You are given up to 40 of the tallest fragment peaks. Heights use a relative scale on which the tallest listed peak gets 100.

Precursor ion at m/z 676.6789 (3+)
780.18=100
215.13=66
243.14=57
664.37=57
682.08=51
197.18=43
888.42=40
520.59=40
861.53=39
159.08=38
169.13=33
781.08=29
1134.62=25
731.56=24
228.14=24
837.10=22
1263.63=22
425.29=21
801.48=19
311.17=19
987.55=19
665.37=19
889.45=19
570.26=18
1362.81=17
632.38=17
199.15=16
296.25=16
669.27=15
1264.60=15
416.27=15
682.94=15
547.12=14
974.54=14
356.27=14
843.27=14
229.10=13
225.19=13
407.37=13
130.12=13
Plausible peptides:
1) ELLNPVVEFVSHPSTTCR (99%)
PTMs: none
Formula: C89H142N24O28S
Precursor mass error: +0.1 ppm
Explained intensity: 61%
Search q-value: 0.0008
Protein match: DNA-dependent protein kinase catalytic subunit (PRKDC, P78527)
Protein positions: 2453-2470
Neutral mass: 2027.015 Da
Fragment ions:
ion	m/z
y14++	780.18
a2	215.13
b2	243.14
y6	664.37
y12++	682.08
y8	888.42
y14+++	520.59
y10	1134.62
y13++ or b13++	731.56
y15++	837.10
y11	1263.63
y7	801.48
y9	987.55
y6 isotope	665.37
y8 isotope	889.45
y12	1362.81
y11++	632.38
y11 isotope	1264.60
b3	356.27
b2-H2O	225.19

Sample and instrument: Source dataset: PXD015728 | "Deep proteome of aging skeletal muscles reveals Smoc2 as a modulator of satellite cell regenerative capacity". The sample under study is from Homo sapiens. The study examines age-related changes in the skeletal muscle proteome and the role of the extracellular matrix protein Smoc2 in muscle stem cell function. Peptides were produced with trypsin as the protease. Source instrument: Orbitrap Fusion Lumos. MS2 resolution: low (0.5 m/z tolerance).